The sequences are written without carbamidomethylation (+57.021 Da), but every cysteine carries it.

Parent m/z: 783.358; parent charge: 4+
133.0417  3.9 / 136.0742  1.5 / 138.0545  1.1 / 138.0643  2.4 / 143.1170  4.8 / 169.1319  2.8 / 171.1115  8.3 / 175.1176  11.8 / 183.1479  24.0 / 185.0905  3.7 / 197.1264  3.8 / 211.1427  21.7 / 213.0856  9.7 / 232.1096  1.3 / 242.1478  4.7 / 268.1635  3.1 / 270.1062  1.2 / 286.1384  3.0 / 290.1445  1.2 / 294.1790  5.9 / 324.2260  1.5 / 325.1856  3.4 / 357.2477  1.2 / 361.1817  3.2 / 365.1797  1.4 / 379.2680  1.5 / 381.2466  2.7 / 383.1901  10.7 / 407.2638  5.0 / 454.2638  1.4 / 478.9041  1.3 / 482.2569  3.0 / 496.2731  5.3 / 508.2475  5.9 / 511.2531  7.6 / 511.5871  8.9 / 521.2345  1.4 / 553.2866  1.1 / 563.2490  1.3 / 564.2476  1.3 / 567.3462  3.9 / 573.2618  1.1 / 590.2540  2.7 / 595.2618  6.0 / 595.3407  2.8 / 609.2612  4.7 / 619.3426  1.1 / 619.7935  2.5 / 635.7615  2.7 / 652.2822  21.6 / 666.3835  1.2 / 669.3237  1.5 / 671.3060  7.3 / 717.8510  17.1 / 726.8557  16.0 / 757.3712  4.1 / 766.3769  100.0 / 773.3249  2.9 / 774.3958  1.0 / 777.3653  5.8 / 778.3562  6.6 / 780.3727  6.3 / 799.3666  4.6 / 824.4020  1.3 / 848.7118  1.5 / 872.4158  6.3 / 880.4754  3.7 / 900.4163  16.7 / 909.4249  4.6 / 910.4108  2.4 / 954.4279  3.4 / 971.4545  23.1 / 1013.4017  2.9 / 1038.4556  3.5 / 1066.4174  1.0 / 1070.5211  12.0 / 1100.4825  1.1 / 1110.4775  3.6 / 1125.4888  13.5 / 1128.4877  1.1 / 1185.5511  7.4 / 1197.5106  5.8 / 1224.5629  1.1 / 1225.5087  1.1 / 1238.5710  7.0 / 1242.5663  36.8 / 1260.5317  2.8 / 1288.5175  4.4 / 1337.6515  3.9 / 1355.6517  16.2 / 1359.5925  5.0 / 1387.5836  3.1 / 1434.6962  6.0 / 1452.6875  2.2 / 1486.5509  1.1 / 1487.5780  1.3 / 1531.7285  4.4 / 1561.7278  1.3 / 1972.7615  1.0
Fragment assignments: 175.1176: y_1 +R; 595.2618: y_4 +PCY; 652.2822: y_5 +G; 780.3727: y_6 +K; 909.4249: y_7 +E; 1038.4556: y_8 +E; 1125.4888: y_9 +S; 563.2490: y_9^2+; 1238.5710: y_10 +I; 619.7935: y_10^2+; 1337.6515: y_11 +V; 669.3237: y_11^2+; 1434.6962: y_12 +P; 717.8510: y_12^2+; 478.9041: y_12^3+; 766.3769: y_13^2+ +P; 511.2531: y_13^3+; 872.4158: y_15^2+ +PD; 171.1115: b_2 +IG; 609.2612: b_6; 954.4279: b_9 +PTF; 1128.4877: b_11 +SS; 1288.5175: b_12 +C; 1387.5836: b_13 +V; 757.3712: y_13-H2O^2+; 1110.4775: b_11-H2O; 143.1170: a_2; 1260.5317: a_12; 1359.5925: a_13; 169.1319: internal VP-CO; 185.0905: internal PD-CO; 197.1264: internal VP; 213.0856: internal PD; 294.1790: internal PPV; 407.2638: internal PPVI; 619.3426: internal PDPPVI; 133.0417: imm(C(cam)); 136.0742: imm(Y); 511.5871: y_13^3+ isotope
Interpretation: IGFGPDPTFSSCVPDPPVISEEKGPCYR plus a sodium ion in place of a proton (+21.982 Da), site not determined
Confidence: 0.90
Protein: Latent-transforming growth factor beta-binding protein 1 (LTBP1, Q14766)

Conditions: The sample under study is from Homo sapiens. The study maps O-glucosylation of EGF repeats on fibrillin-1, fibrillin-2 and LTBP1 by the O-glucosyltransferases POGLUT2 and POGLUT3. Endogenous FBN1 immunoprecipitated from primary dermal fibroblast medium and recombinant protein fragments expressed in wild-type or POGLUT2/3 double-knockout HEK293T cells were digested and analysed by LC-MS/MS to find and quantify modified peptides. The sample: strain: HEK293T; material: recombinant protein purified from conditioned medium; genotype: wild type; protein: LTBP1. Digest: trypsin. Spectra were acquired by HCD fragmentation; the instrument was Q Exactive.